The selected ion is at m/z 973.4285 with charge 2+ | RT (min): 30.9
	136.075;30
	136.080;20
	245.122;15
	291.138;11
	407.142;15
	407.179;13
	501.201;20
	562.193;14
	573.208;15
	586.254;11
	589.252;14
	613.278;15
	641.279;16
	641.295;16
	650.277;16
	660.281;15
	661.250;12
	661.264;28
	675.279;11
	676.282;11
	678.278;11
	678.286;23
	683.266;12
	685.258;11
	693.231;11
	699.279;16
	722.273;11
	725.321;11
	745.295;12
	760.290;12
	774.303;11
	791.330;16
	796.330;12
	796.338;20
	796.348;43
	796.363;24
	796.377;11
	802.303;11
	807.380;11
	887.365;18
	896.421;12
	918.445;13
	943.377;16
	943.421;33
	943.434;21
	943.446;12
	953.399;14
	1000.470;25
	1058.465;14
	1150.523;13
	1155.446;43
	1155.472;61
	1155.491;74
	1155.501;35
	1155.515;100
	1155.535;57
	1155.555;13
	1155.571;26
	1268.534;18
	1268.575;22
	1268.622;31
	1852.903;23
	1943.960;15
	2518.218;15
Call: GDYENVIPDFPEDEGIH (good)
Elemental formula: C86H120N20O32
Calculated mass: 1944.8378 Da
Mass error: +2.4 ppm
Matched intensity: 19%
Bonds covered: 4 of 16
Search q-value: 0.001
From protein: B-cell receptor CD22 (CD22, P20273)
Measured neutral mass: 1944.842 Da
Residues the ladder does not order: G1-V6, P8-D9, P11-H17
Labelled peaks:
	136.075;30 [Y immonium]
	136.080;20 [?]
	245.122;15 [?]
	291.138;11 [?]
	407.142;15 [?]
	407.179;13 [?]
	501.201;20 [?]
	562.193;14 [?]
	573.208;15 [?]
	586.254;11 [?]
	589.252;14 [?]
	613.278;15 [?]
	641.279;16 [?]
	641.295;16 [?]
	650.277;16 [a6]
	660.281;15 [?]
	661.250;12 [b6-17]
	661.264;28 [?]
	675.279;11 [?]
	676.282;11 [?]
	678.278;11 [b6]
	678.286;23 [?]
	683.266;12 [?]
	685.258;11 [?]
	693.231;11 [?]
	699.279;16 [?]
	722.273;11 [?]
	725.321;11 [?]
	745.295;12 [?]
	760.290;12 [?]
	774.303;11 [?]
	791.330;16 [?]
	796.330;12 [?]
	796.338;20 [?]
	796.348;43 [y7]
	796.363;24 [?]
	796.377;11 [?]
	802.303;11 [?]
	807.380;11 [?]
	887.365;18 [?]
	896.421;12 [?]
	918.445;13 [?]
	943.377;16 [?]
	943.421;33 [y8]
	943.434;21 [?]
	943.446;12 [?]
	953.399;14 [?]
	1000.470;25 [?]
	1058.465;14 [?]
	1150.523;13 [b10]
	1155.446;43 [?]
	1155.472;61 [?]
	1155.491;74 [y10]
	1155.501;35 [?]
	1155.515;100 [?]
	1155.535;57 [?]
	1155.555;13 [?]
	1155.571;26 [?]
	1268.534;18 [?]
	1268.575;22 [y11]
	1268.622;31 [?]
	1852.903;23 [?]
	1943.960;15 [?]
	2518.218;15 [?]

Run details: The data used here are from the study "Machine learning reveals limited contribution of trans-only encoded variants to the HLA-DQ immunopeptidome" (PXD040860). The biological material was derived from Homo sapiens. The sample: run type: fraction series; strain: IHW09031; material: HLA-homozygous B lymphoblastoid cells; medium: RPMI with 15% fetal bovine serum and sodium pyruvate; extract: HLA-DQ-bound peptides (SPVL3 antibody affinity eluate); fraction: RP-HPLC fraction 23. No protease digestion was performed before the peptides were measured. The mass spectrometer was TripleTOF 5600.